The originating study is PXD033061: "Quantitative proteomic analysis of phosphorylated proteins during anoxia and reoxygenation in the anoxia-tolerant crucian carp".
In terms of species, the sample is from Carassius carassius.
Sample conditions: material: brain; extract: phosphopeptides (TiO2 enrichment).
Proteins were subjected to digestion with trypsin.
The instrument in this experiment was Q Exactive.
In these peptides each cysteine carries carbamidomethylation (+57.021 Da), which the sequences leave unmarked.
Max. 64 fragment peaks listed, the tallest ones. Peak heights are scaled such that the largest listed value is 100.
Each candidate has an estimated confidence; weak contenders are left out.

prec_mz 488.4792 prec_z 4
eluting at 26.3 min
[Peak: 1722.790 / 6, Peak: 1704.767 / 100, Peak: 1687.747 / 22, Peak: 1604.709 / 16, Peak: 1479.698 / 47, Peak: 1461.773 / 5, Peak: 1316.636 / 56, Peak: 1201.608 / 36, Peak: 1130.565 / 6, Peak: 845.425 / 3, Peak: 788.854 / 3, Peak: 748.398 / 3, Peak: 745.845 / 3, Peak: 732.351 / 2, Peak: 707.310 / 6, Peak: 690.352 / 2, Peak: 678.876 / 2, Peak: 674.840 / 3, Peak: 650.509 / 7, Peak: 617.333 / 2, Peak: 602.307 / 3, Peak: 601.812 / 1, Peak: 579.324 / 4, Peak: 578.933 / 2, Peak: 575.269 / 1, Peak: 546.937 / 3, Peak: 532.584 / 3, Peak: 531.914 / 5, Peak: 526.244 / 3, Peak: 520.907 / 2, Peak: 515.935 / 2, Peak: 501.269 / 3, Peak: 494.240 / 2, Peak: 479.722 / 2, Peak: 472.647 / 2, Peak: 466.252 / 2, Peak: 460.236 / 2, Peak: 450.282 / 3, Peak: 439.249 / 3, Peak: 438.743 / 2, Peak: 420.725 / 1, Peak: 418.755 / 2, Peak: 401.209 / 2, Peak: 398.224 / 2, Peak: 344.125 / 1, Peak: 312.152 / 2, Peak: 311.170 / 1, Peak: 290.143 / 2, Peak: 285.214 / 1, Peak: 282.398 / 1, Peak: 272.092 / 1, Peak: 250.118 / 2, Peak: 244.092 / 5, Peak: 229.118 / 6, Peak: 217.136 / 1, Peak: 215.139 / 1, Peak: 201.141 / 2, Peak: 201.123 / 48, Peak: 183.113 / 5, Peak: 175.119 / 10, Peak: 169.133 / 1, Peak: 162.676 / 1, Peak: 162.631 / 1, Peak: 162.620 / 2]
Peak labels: 175.119 is y1 | 201.123 is a2 | 229.118 is b2 | 244.092 is EN internal | 401.209 is y9+++ | 450.282 is y3 | 501.269 is y7++ | 531.914 is y12+++ | 579.324 is y4 | 690.352 is y5-H2O | 788.854 is y12-NH3++ | 845.425 is y6 | 1130.565 is y8 | 1201.608 is y9 | 1316.636 is y10 | 1479.698 is y11 | 1704.767 is y13-H2O | 1722.790 is y13
Candidate sequences:
  DLENYDAERHEEFKR, 99%
Calculated monoisotopic mass: 1949.8868 Da | Intensity explained: 72% | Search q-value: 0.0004 | Residues the ladder does not order: D1-L2, H10-E11, F13-K14